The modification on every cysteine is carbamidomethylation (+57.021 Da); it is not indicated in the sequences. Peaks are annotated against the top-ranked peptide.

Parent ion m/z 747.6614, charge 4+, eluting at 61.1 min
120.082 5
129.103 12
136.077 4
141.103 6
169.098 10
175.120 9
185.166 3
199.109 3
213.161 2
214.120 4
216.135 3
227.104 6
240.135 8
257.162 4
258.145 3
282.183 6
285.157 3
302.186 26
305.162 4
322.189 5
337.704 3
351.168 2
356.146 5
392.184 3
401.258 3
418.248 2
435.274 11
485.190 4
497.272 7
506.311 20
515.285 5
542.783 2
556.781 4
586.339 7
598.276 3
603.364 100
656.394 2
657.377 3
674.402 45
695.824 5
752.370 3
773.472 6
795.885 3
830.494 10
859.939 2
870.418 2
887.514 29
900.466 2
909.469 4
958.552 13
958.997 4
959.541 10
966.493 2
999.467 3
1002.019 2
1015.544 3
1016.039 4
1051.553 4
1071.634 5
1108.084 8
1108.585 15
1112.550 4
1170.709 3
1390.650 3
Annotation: 175.120 (y1+ +R), 322.189 (y2+ +F), 435.274 (y3+ +L), 506.311 (y4+ +A), 603.364 (y5+ +P), 302.186 (y5++), 674.402 (y6+ +A), 337.704 (y6++), 773.472 (y7+ +V), 830.494 (y8+ +G), 887.514 (y9+ +G), 958.552 (y10+ +A), 1071.634 (y11+ +L), 1170.709 (y12+ +V), 258.145 (b2+ +KE), 515.285 (b4+ +KE), 870.418 (b7+ +PEE), 999.467 (b8+ +E), 1112.550 (b9+ +L), 556.781 (b9++), 1390.650 (b11+ +YD), 695.824 (b11++), 752.370 (b12++ +L), 795.885 (b13++ +S), 859.939 (b14++ +K), 909.469 (b15++ +V), 958.997 (b16++ +V), 1015.544 (b17++ +L), 1108.084 (b20++ +AGG), 305.162 (y2-NH3+), 418.248 (y3-NH3+), 586.339 (y5-NH3+), 657.377 (y6-NH3+), 240.135 (b2-H2O+), 497.272 (b4-H2O+), 900.466 (b15-H2O++), 141.103 (internal-AP-CO), 169.098 (internal-AP), 185.166 (internal-VL-CO), 199.109 (internal-EP-CO), 213.161 (internal-VL), 214.120 (internal-GGV), 216.135 (internal-SK), 227.104 (internal-EP), 282.183 (internal-PAL), 285.157 (internal-AGGV), 356.146 (internal-EPE), 392.184 (internal-LYD), 485.190 (internal-EPEE), 598.276 (internal-PEEEL), 120.082 (imm F), 136.077 (imm Y), 1016.039 (b17++ 13C), 1108.585 (b20++ 13C)
Likeliest peptide: KEKEPEEELYDLSKVVLAGGVAPALFR (high)
Mods: none
Molecular formula: C136H219N33O42
Precursor mass error: +5.0 ppm

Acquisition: Sample source (organism): Homo sapiens. Digestion: trypsin. Fragmentation mode: HCD.